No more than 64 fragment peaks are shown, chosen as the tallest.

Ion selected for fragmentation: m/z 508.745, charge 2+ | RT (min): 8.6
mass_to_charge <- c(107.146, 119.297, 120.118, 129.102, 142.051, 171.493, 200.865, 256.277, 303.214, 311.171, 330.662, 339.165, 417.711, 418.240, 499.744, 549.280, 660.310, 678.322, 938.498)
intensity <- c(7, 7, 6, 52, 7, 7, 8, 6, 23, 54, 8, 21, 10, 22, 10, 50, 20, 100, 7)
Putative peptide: [Gln->pyro-Glu]-QAGVEMDRK (confident)
Theoretical neutral mass: 1015.4757 Da
Bonds covered: 5 of 8
Source protein: Large ribosomal subunit protein bL20 (rplT, A0A4P9C512)
Residues: 85-93
Measured neutral mass: 1015.475 Da
Annotation:
303.214  y2
418.240  y3
549.280  y4
678.322  y5
417.711  y7^2
339.165  b4
129.102  y1-H2O
660.310  y5-H2O
330.662  y5-H2O^2
311.171  a4
499.744  prec-H2O^2

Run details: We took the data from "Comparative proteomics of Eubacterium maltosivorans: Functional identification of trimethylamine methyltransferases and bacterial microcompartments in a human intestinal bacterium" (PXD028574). The sample was obtained from Eubacterium maltosivorans. Sample details: material: cells; medium: basal medium with 2.5 g/L peptone and 2.5 g/L yeast extract; treatment: carnitine; dose: 20 mM; time: late exponential phase. Proteins were digested with trypsin. Fragmentation: HCD; instrument: Orbitrap Exploris 480.